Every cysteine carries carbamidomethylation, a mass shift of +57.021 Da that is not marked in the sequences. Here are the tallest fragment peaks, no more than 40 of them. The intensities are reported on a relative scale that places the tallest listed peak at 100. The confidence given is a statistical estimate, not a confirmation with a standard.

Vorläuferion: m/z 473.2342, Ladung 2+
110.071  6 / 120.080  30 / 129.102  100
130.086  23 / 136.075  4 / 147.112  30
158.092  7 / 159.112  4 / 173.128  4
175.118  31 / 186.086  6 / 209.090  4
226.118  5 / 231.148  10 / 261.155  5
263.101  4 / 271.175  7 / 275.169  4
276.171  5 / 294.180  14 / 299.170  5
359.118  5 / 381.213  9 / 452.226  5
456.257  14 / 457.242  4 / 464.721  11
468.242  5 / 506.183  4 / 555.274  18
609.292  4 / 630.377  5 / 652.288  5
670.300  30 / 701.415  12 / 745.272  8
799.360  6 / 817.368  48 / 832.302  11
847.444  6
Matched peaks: 147.11 y1; 294.18 y2; 381.21 y3; 468.24 y4; 555.27 y5; 670.30 y6; 817.37 y7; 276.17 b2; 652.29 b6; 799.36 b7; 129.10 y1-H2O; 130.09 y1-NH3; 464.72 precursor-NH3²⁺; 263.10 int FD; 120.08 imm F
Match: KFDSSSFK (99%)
Modified residues: none | Elemental formula: C43H64N10O14 | Precursor error: -6.9 ppm | Explained intensity: 65% | Bond coverage: 7 of 7 | Order not shown by the fragments: none

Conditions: Protein digestion was performed with trypsin. Peptides were fragmented with HCD and the spectra were recorded on Orbitrap Exploris 480.